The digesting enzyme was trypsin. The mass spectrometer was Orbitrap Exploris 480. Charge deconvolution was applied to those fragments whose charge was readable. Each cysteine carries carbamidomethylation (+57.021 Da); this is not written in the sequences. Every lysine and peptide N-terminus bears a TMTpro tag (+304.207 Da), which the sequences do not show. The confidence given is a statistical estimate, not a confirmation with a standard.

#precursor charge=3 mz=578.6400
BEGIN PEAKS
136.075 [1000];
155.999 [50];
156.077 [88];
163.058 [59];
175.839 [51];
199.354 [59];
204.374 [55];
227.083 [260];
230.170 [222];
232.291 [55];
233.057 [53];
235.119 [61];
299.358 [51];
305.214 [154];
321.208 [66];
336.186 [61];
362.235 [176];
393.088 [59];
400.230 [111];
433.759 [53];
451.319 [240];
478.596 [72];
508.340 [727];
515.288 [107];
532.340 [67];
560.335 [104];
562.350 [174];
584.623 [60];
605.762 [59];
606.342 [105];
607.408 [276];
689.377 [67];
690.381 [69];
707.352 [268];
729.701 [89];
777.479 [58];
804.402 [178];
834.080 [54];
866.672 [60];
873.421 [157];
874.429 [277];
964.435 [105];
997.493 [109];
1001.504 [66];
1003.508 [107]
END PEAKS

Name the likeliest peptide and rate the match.
1) GPTEDCYVGK (99%)

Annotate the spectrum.
mz,ion
451.319,y1
508.340,y2
607.408,y3
362.235,b1
560.335,b3
689.377,b4
804.402,b5
964.435,b6
532.340,a3
136.075,imm(Y)
305.214,tag ion

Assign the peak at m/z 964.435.
m/z 964.435 is assigned as b6, that is, the first 6 residues (GPTEDC), charge 1+.